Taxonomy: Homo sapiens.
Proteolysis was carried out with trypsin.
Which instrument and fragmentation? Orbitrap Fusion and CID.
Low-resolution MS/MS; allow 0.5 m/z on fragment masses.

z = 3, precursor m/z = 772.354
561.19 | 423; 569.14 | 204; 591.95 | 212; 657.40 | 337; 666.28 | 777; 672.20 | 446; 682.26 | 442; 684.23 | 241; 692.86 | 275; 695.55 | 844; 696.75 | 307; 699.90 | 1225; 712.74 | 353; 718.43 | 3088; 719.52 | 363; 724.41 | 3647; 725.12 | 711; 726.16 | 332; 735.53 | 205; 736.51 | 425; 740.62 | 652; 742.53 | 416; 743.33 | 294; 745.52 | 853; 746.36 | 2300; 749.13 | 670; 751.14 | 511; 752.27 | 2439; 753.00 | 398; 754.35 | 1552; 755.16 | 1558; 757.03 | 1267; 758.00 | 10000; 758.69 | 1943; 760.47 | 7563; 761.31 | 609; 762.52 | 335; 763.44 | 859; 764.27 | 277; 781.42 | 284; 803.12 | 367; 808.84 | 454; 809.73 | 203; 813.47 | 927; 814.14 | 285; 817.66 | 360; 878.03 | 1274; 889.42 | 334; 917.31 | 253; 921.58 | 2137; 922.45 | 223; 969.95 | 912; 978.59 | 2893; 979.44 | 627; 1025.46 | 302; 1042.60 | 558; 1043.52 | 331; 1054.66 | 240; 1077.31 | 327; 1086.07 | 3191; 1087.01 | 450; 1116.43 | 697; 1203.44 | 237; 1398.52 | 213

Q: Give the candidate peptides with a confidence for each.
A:
  (carb)-TSQNSELNNM(ox)QDLVEDYKK	0.85

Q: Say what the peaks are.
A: 724.41 [y18 3+], 1086.07 [y18 2+], 718.43 [y18-H2O 3+], 978.59 [y16 2+], 921.58 [y15 2+], 758.69 [b13-H2O 2+], 878.03 [y14 2+], 757.03 [y12 2+], 699.90 [y11 2+], 813.47 [y13 2+], 969.95 [y16-NH3 2+ or y16-H2O 2+], 763.44 [y6-H2O], 695.55 [y17 3+], 1042.60 [y17 2+], 682.26 [y5], 561.19 [b5], 781.42 [y6], 764.27 [y6-H2O M+1], 917.31 [b8], 1398.52 [y11]

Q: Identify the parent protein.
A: Keratin, type II cytoskeletal 2 epidermal (KRT2, P35908), residues 248 to 266.